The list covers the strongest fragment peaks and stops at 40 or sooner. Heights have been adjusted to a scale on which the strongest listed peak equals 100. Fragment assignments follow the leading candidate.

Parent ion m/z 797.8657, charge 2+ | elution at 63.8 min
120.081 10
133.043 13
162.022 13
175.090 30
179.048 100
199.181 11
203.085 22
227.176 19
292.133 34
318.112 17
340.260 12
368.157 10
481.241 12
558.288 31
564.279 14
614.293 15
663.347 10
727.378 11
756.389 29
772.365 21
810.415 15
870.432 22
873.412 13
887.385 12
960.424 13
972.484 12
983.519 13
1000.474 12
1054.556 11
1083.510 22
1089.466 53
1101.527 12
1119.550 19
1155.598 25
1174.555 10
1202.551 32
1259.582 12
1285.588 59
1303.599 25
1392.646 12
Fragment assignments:
- y1 +C(+57.02), 179.048
- y2 +L, 292.133
- y6, 772.365
- y7 +T, 873.412
- y8 +V, 972.484
- y9 +F, 1119.550
- y12 +DSA, 1392.646
- b2 +MA, 203.085
- b3 +D, 318.112
- b9, 960.424
- b10 +E, 1089.466
- b11 +L, 1202.551
- b12 +T, 1303.599
- b12-H2O, 1285.588
- a2, 175.090
- a11, 1174.555
- int THE, 368.157
- int THEL, 481.241
- imm(F), 120.081
- imm(C(cam)), 133.043
Candidate: MADSAFVTHELTLC(+57.02), 99%
Elemental formula: C68H107N17O23S2; Calculated monoisotopic mass: 1593.7167 Da; Intensity explained: 62%; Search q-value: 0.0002; Neutral mass: 1593.717 Da; Termini: one end was not made by the enzyme; Stretches of unproven order: M1-A2, S4-A5

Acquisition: The sample was digested using trypsin. For these measurements the instrument was Orbitrap Exploris 480.